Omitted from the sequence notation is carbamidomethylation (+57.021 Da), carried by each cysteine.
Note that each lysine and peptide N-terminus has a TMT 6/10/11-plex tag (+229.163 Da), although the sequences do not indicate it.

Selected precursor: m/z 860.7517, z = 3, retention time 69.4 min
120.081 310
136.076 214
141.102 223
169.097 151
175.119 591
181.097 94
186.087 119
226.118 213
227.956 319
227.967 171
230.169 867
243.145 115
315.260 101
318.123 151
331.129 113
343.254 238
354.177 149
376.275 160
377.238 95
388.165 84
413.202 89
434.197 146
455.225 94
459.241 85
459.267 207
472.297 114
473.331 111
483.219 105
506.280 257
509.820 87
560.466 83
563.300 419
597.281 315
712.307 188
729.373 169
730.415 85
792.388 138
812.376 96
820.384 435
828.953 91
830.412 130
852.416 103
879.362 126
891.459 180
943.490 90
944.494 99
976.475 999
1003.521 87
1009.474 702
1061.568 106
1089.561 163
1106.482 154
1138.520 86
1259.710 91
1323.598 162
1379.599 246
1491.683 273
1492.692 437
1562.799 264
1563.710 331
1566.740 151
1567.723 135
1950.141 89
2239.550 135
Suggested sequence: FEGPCVGIPAGQEPTVDYVCR, almost certain
Modifications: only the fixed ones | Precursor error: -0.7 ppm | Intensity explained: 61% | Residues the ladder does not order: P4-C5, V6-G7, P9-A10, G11-Q12, P14-V16, Y18-C20
Marked peaks:
m/z 976.475: b7
m/z 230.169: tag ion
m/z 1009.474: y8
m/z 175.119: y1
m/z 1492.692: y13 iso1
m/z 820.384: b5
m/z 563.300: b3
m/z 597.281: y4
m/z 120.081: Imm-F
m/z 1491.683: y13
m/z 506.280: b2
m/z 141.102: internal PA-28
m/z 136.076: Imm-Y
m/z 226.118: internal PAG
m/z 712.307: y5
m/z 1089.561: b8
m/z 1323.598: y11
m/z 318.123: y2-17
m/z 169.097: internal PA
m/z 354.177: internal PAGQ
m/z 792.388: a5
m/z 186.087: internal GQ
m/z 1061.568: a8
m/z 483.219: internal PAGQE
m/z 377.238: b1
m/z 413.202: internal PTVD
m/z 1138.520: y9

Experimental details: The sample derives from Drosophila melanogaster. Sample conditions: material: embryos; time: 18-24 h after egg laying; extract: anti-HA immunoprecipitation; mixed conditions: BRWD3-HA IP and Oregon-R control IP, 3 replicates each. Enzyme used for proteolysis: trypsin. Instrument = Orbitrap Fusion; fragmentation = HCD.